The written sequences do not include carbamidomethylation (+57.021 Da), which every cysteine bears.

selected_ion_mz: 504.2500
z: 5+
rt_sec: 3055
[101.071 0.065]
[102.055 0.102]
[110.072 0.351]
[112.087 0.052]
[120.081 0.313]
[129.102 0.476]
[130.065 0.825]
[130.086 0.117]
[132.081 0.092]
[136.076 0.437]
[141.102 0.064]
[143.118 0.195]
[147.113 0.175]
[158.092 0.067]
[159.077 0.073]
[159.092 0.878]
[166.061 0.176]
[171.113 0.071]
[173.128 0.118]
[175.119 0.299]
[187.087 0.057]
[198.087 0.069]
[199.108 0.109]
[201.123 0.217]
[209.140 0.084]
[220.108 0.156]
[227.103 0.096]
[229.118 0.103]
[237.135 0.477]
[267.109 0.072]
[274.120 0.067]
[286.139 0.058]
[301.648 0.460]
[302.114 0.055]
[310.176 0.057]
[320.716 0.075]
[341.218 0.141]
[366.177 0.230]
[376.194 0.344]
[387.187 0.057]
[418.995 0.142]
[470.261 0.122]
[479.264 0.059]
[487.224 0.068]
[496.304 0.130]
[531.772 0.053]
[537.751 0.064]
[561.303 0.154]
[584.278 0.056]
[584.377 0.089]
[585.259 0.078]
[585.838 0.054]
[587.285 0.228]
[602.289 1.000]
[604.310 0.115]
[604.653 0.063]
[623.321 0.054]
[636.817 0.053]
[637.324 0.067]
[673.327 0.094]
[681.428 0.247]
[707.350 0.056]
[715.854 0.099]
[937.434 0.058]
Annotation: 175.119: y(1); 376.194: y(3); 602.289: y(5); 301.648: y(5)²⁺; 673.327: y(6); 237.135: b(2); 366.177: b(3); 479.264: b(4); 587.285: b(10)²⁺; 636.817: b(11)²⁺; 715.854: b(13)²⁺; 158.092: y(1)-NH3; 487.224: y(4)-H2O; 584.278: y(5)-H2O; 585.259: y(5)-NH3; 209.140: a(2); 143.118: internal-GI-CO; 159.077: internal-TG; 171.113: internal-GI; 173.128: internal-VT-CO; 199.108: internal-PE-CO; 201.123: internal-VT; 227.103: internal-PE; 229.118: internal-ID; 267.109: internal-HE; 274.120: internal-DW-CO; 286.139: internal-GID; 302.114: internal-DW; 387.187: internal-TGID; 101.071: Q immonium; 102.055: E immonium; 110.072: H immonium; 112.087: R-NH3 immonium; 159.092: W immonium; 637.324: b(11)²⁺ 13C
ID: VHELKEHN[Deamidated]GQVTGIDWAPESNR
Reliability: 0.80
Could also be: VHELKEHNGQ[Deamidated]VTGIDWAPESNR (confidence 0.10)
The peaks do not settle the modification site.
Protein: Actin-related protein 2/3 complex subunit 1B (ARPC1B, O15143)

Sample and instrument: The sample was obtained from Homo sapiens. Sample conditions: material: peripheral blood mononuclear cells; treatment: untreated control; extract: nuclear proteins; method: Q Exactive LC-MS/MS. The proteins were cleaved with trypsin. Peptides were fragmented with HCD.